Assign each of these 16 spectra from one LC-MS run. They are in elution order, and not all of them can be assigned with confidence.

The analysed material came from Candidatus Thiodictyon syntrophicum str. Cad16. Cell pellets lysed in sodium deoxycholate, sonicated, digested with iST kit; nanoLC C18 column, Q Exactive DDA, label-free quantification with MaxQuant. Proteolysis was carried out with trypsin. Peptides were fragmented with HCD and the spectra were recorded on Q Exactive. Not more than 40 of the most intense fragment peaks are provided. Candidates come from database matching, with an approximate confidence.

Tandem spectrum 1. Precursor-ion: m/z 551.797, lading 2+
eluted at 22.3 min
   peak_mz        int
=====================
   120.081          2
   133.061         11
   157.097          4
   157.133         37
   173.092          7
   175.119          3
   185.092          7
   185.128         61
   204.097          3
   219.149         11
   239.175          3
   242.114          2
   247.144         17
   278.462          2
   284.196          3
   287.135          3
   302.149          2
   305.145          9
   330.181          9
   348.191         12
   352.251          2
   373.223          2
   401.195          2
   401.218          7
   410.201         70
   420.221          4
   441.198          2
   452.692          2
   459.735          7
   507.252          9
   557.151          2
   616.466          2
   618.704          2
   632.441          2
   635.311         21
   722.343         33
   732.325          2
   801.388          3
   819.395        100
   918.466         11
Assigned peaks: 175.119: y_1 | 420.221: y_4 | 507.252: y_5 | 635.311: y_7 | 722.343: y_8 | 819.395: y_9 | 410.201: y_9 2+ | 918.466: y_10 | 459.735: y_10 2+ | 185.128: b_2 | 284.196: b_3 | 302.149: y_3-NH3 | 801.388: y_9-H2O | 401.195: y_9-H2O 2+ | 157.133: a_2 | 157.097: internal PS-CO | 185.092: internal PS | 242.114: internal PSG
Candidate peptides:
1) AIVPSGASTGSR - 99%
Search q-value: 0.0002 | Source protein: Enolase (eno, A0A2K8UD82)

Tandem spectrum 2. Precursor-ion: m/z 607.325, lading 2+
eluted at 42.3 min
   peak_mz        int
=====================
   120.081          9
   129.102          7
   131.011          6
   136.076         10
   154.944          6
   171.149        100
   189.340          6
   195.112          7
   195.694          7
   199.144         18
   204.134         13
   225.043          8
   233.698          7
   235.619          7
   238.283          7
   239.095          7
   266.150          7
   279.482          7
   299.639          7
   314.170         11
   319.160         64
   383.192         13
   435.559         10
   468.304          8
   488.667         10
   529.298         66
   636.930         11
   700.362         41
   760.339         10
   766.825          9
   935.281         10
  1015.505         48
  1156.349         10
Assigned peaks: 204.134: y_2 | 319.160: y_3 | 529.298: y_5 | 700.362: y_7 | 1015.505: y_10 | 199.144: b_2 | 314.170: b_3 | 129.102: y_1-H2O | 383.192: b_4-H2O | 171.149: a_2
Candidate peptides:
1) VVDSLGNPIDGK - 99%
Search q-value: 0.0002 | Source protein: ATP synthase subunit alpha (atpA, A0A2K8UG47)

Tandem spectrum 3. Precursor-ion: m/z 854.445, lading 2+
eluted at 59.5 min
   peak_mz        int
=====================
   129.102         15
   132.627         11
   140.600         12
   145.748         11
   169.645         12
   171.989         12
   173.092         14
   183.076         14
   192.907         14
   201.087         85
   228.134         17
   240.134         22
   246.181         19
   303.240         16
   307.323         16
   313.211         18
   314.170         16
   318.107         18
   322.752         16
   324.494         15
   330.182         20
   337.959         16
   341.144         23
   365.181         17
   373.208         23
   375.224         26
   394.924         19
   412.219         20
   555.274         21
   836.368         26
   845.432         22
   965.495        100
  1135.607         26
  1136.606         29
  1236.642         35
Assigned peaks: 246.181: y_2 | 375.224: y_3 | 965.495: y_9 | 1135.607: y_11 | 1236.642: y_12 | 201.087: b_2 | 314.170: b_3 | 129.102: y_1-H2O | 183.076: b_2-H2O | 555.274: b_6-H2O | 173.092: a_2 | 845.432: prec-H2O 2+ | 373.208: internal LSAT | 1136.606: y_11 M+1
Candidate peptides:
1) EALSATGITGM[+15.9949]TAIEVK - 90%
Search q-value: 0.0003 | Source protein: Transcriptional regulator (THSYN_23250, A0A2K8UDA7)

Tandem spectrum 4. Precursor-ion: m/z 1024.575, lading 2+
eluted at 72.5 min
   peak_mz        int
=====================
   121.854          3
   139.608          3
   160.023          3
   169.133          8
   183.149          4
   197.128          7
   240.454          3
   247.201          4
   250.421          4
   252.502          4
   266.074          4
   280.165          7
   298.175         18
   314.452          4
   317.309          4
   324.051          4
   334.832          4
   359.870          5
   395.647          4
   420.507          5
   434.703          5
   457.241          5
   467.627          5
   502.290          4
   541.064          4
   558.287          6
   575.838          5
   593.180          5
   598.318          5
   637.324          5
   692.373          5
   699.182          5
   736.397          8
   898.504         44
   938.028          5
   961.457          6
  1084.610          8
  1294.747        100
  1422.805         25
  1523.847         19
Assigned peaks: 898.504: y_9 | 1084.610: y_11 | 1294.747: y_13 | 1422.805: y_15 | 1523.847: y_16 | 938.028: y_20-NH3 2+ | 736.397: b_9-H2O | 169.133: internal VP-CO | 197.128: internal VP | 280.165: internal PVT-H2O | 298.175: internal PVT
Candidate peptides:
1) GVPVTATGAPISVPVGQATLGR - 60%

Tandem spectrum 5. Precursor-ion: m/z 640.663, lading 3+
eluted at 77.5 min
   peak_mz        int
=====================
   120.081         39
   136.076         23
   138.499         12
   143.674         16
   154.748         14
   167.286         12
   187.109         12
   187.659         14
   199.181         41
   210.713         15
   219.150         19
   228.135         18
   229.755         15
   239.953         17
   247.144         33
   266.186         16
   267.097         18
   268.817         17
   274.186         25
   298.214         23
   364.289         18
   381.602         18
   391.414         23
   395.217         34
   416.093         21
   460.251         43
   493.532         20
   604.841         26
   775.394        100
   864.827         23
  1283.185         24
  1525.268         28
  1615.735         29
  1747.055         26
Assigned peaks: 274.186: y_2 | 460.251: y_4 | 775.394: y_7 | 298.214: b_3 | 199.181: a_2 | 136.076: immonium Y
Candidate peptides:
1) LIAIYDDNNISIDGEVR - 90%
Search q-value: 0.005 | Source protein: Transketolase (THSYN_04815, A0A2K8U430)

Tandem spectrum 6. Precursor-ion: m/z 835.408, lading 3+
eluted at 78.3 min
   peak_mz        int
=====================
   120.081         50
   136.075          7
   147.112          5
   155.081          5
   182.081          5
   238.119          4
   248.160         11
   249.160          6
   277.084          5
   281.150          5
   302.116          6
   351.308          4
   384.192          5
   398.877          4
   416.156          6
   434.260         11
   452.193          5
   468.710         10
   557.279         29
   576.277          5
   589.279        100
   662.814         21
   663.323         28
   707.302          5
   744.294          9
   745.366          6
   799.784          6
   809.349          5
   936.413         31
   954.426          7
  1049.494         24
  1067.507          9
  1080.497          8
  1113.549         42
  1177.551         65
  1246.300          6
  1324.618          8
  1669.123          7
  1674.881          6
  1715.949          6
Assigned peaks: 147.112: y_1 | 248.160: y_2 | 434.260: y_4 | 1080.497: y_10 | 1177.551: y_11 | 589.279: y_11 2+ | 1324.618: y_12 | 662.814: y_12 2+ | 954.426: b_9 | 1067.507: b_10 | 745.366: y_7-NH3 | 1113.549: y_11-CH4SO | 557.279: y_11-CH4SO 2+ | 707.302: b_6-H2O | 936.413: b_9-H2O | 1049.494: b_10-H2O | 249.160: a_2 | 155.081: internal PG | 277.084: internal EM[+15.9949] | 302.116: internal PGM[+15.9949] | 416.156: internal PGM[+15.9949]N | 120.081: immonium F | 136.075: immonium Y
Candidate peptides:
1) LYEM[+15.9949]ATAGTLLFPGM[+15.9949]NVNDSVTK - 90%
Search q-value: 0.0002 | Source protein: Adenosylhomocysteinase (ahcY, A0A2K8U432)

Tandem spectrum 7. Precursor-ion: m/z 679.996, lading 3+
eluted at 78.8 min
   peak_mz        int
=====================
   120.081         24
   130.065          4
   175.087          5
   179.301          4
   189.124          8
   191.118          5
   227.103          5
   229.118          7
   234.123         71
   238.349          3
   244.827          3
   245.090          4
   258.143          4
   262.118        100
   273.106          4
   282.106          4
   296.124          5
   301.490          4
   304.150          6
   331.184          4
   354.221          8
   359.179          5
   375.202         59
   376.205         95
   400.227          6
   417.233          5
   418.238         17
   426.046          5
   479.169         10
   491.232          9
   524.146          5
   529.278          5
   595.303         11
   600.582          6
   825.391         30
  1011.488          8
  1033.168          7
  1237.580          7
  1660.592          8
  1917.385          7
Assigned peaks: 595.303: y_5 | 825.391: y_7 | 1011.488: y_9 | 1237.580: y_11 | 262.118: b_2 | 376.205: y_3-NH3 | 245.090: b_2-NH3 | 234.123: a_2 | 227.103: internal PE | 258.143: internal VAS | 120.081: immonium F
Candidate peptides:
1) FNVASGGPAPESVTEAMFAR - 90%
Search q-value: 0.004 | Source protein: phosphoglucomutase (alpha-D-glucose-1,6-bisphosphate-dependent) (THSYN_06570, A0A2K8U4Y8)

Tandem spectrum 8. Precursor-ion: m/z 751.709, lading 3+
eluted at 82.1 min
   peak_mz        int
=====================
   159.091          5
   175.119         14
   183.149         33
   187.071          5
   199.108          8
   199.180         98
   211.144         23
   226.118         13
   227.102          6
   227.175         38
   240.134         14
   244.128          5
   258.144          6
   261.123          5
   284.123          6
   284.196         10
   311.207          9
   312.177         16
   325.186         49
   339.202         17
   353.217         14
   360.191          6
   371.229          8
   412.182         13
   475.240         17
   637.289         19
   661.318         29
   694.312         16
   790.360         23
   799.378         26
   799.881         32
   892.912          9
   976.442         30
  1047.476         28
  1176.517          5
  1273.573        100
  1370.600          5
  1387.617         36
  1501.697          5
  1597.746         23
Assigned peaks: 175.119: y_1 | 312.177: y_2 | 475.240: y_3 | 661.318: y_4 | 790.360: y_5 | 976.442: y_6 | 1047.476: y_7 | 1176.517: y_8 | 1273.573: y_9 | 637.289: y_9 2+ | 1387.617: y_10 | 694.312: y_10 2+ | 1597.746: y_12 | 799.378: y_12 2+ | 227.175: b_2 | 284.196: b_3 | 371.229: b_4 | 1370.600: y_10-NH3 | 353.217: b_4-H2O | 199.180: a_2 | 183.149: internal PI-CO | 187.071: internal GE | 199.108: internal EP-CO | 211.144: internal PI | 226.118: internal GSV-H2O | 227.102: internal EP | 240.134: internal LGS-H2O | 244.128: internal GSV | 258.144: internal LGS | 284.123: internal GEP | 325.186: internal PIN | 412.182: internal NPEA | 159.091: immonium W | 799.881: y_12 2+ M+1
Candidate peptides:
1) ILGSVGEPINPEAWEWYHR - 99%
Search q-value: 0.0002 | Source protein: Acetyl-coenzyme A synthetase (acsA, A0A2K8UFN0)

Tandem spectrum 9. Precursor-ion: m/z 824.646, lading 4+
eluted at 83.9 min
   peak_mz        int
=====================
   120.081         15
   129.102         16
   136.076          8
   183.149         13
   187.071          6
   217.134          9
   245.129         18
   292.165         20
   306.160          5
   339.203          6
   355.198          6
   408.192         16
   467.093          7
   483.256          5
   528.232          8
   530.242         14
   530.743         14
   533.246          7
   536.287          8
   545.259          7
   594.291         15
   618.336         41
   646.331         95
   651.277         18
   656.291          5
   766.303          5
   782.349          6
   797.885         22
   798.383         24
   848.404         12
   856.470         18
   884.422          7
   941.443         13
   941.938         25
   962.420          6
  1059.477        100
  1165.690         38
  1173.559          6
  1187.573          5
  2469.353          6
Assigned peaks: 306.160: y_2 | 651.277: y_5 | 766.303: y_6 | 962.420: y_8 | 1059.477: y_9 | 530.242: y_9 2+ | 1187.573: y_10 | 594.291: y_10 2+ | 797.885: y_13 2+ | 848.404: y_14 2+ | 941.443: y_16 2+ | 533.246: b_4 | 646.331: b_5 | 856.470: b_7 | 1173.559: b_10 | 618.336: a_5 | 187.071: internal DA | 217.134: internal PF-CO | 245.129: internal PF | 292.165: internal YK | 408.192: internal PFY | 528.232: internal PLSDD | 536.287: internal PFYK | 656.291: internal PLSDDQ | 120.081: immonium F | 136.076: immonium Y | 530.743: y_9 2+ M+1 | 798.383: y_13 2+ M+1 | 941.938: y_16 2+ M+1
Candidate peptides:
1) DRFNIPLSDDQLDATPFYKPPVDSEEMR - 90%
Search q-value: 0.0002 | Source protein: Pyruvate dehydrogenase E1 component (THSYN_01165, A0A2K8U295)

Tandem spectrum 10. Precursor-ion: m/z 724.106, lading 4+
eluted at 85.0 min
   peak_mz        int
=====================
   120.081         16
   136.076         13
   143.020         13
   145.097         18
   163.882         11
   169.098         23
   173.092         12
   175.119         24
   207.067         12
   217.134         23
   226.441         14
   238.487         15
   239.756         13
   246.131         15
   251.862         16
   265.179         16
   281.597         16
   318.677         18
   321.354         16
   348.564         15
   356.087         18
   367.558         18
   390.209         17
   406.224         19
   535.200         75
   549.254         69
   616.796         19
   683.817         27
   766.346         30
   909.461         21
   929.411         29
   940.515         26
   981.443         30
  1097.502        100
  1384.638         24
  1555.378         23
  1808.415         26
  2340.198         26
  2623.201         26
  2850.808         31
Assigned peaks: 175.119: y_1 | 390.209: y_3 | 766.346: y_6 | 929.411: y_7 | 1097.502: y_9 | 549.254: y_9 2+ | 173.092: b_2 | 1384.638: b_13 | 683.817: b_13-H2O 2+ | 145.097: a_2 | 120.081: immonium F | 136.076: immonium Y
Candidate peptides:
1) TAEDYLGHPVTEAVITVPAYFNDSQR - 90%
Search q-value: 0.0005 | Source protein: Chaperone protein DnaK (dnaK, A0A2K8UEL3)

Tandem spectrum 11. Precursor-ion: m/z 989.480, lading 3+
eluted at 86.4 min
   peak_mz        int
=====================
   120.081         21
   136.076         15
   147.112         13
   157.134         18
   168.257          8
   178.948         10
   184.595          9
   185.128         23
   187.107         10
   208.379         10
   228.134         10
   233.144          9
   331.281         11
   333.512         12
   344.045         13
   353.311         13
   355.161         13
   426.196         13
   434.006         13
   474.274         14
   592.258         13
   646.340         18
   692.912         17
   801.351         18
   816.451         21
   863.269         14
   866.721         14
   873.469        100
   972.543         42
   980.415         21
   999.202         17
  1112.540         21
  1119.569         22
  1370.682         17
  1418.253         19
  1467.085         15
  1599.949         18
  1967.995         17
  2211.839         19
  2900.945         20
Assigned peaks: 147.112: y_1 | 646.340: y_6 | 816.451: y_8 | 873.469: y_9 | 972.543: y_10 | 1119.569: y_11 | 1967.995: y_18 | 185.128: b_2 | 1112.540: b_10 | 157.134: a_2 | 228.134: internal GGI | 355.161: internal PEQ | 426.196: internal PEQA | 120.081: immonium F | 136.076: immonium Y
Candidate peptides:
1) AIVNGEYDHLPEQAFYM[+15.9949]VGGIEEAVAK - 90%
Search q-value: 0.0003 | Source protein: ATP synthase subunit beta (atpD, A0A2K8UHI3)

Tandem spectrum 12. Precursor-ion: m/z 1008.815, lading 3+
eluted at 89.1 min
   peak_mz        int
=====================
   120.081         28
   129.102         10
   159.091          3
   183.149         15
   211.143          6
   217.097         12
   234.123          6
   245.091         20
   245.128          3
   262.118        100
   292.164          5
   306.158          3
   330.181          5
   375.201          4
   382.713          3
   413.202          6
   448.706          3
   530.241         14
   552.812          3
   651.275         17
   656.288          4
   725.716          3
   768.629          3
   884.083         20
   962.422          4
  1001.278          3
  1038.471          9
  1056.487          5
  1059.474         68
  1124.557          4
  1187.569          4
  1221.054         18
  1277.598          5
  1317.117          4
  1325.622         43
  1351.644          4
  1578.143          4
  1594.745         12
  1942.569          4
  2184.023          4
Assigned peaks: 306.158: y_2 | 651.275: y_5 | 962.422: y_8 | 1059.474: y_9 | 530.241: y_9 2+ | 1187.569: y_10 | 1594.745: y_13 | 1325.622: y_23 2+ | 884.083: y_23 3+ | 262.118: b_2 | 375.201: b_3 | 245.091: b_2-NH3 | 234.123: a_2 | 183.149: internal IP-CO | 211.143: internal IP | 245.128: internal PF | 292.164: internal YK | 413.202: internal PLSD | 656.288: internal PLSDDQ | 120.081: immonium F
Candidate peptides:
1) FNIPLSDDQLDATPFYKPPVDSEEMR - 90%
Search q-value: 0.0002 | Source protein: Pyruvate dehydrogenase E1 component (THSYN_01165, A0A2K8U295)

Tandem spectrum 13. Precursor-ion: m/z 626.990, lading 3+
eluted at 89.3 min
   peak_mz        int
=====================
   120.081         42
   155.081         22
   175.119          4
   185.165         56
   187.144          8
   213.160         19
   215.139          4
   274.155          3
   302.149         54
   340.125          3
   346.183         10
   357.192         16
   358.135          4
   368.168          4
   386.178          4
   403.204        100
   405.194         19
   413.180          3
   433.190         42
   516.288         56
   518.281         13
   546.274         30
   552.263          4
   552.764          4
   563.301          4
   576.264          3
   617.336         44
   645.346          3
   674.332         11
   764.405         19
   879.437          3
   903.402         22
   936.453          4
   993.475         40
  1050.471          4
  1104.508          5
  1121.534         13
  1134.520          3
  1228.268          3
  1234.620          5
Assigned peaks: 175.119: y_1 | 346.183: y_3 | 403.204: y_4 | 516.288: y_5 | 617.336: y_6 | 764.405: y_7 | 879.437: y_8 | 936.453: y_9 | 993.475: y_10 | 1121.534: y_11 | 1234.620: y_12 | 213.160: b_2 | 645.346: b_6 | 386.178: y_4-NH3 | 1104.508: y_11-NH3 | 552.263: y_11-H2O 2+ | 674.332: y_13-H2O 2+ | 185.165: a_2 | 155.081: internal PG | 187.144: internal TL-CO | 215.139: internal TL | 302.149: internal PGF | 358.135: internal QGGD | 433.190: internal PGFM | 546.274: internal PGFMI | 120.081: immonium F | 552.764: y_11-H2O 2+ M+1
Candidate peptides:
1) VIPGFMIQGGDFTLGNGR - 99%
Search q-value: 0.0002 | Source protein: Peptidyl-prolyl cis-trans isomerase (THSYN_07305, A0A2K8U5B8)

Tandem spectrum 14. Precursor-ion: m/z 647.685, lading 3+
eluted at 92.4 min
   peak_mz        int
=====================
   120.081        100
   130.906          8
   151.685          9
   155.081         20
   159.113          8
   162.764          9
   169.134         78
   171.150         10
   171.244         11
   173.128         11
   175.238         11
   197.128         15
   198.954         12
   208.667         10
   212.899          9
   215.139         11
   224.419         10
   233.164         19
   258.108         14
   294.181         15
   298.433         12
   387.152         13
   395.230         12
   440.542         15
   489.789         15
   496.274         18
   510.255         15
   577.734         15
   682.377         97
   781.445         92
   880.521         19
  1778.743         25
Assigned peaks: 294.181: y_2 | 395.230: y_3 | 496.274: y_4 | 682.377: y_6 | 781.445: y_7 | 880.521: y_8 | 233.164: a_2 | 155.081: internal GP | 169.134: internal PV-CO | 197.128: internal PV | 258.108: internal QE | 387.152: internal QEE | 120.081: immonium F
Candidate peptides:
1) IFQEEIFGPVVSVTTFK - 90%
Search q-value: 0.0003 | Source protein: Aldehyde dehydrogenase (THSYN_11365, A0A2K8U8X9)

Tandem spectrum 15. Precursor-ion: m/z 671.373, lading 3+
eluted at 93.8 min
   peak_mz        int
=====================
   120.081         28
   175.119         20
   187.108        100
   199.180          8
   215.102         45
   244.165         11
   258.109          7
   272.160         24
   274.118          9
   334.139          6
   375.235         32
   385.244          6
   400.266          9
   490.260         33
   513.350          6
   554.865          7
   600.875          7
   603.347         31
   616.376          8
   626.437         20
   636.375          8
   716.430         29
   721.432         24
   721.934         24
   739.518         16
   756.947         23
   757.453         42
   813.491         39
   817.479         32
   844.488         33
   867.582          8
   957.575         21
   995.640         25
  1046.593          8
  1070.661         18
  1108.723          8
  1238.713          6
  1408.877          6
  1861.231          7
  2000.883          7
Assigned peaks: 175.119: y_1 | 375.235: y_3 | 490.260: y_4 | 603.347: y_5 | 716.430: y_6 | 817.479: y_7 | 636.375: b_7-NH3
Candidate peptides:
1) VNGGLLVQDADLTLIDSLR - 90%
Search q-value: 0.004 | Source protein: Bifunctional purine biosynthesis protein PurH (purH, A0A2K8U2P2)

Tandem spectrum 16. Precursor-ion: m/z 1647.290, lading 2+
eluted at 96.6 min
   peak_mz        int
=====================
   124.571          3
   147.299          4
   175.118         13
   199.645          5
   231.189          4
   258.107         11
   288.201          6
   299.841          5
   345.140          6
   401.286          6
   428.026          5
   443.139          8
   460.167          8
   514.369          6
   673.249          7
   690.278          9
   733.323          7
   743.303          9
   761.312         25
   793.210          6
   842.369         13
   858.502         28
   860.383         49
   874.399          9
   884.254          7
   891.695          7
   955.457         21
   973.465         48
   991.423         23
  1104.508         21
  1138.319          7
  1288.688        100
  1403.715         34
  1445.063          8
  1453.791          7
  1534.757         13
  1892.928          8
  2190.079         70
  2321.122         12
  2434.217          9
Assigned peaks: 175.118: y_1 | 288.201: y_2 | 401.286: y_3 | 514.369: y_4 | 858.502: y_7 | 1288.688: y_11 | 1403.715: y_12 | 1534.757: y_13 | 1892.928: y_17 | 2190.079: y_20 | 2321.122: y_21 | 2434.217: y_22 | 761.312: b_7 | 860.383: b_8 | 973.465: b_9 | 1104.508: b_10 | 743.303: b_7-H2O | 842.369: b_8-H2O | 955.457: b_9-H2O | 733.323: a_7 | 258.107: internal QE | 345.140: internal QES | 460.167: internal QESD
Candidate peptides:
1) GIQESDMVLMPEASTAVMDPFADENTLIIR - 90%
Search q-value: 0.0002 | Source protein: Glutamine synthetase (THSYN_00045, A0A2K8U1V3)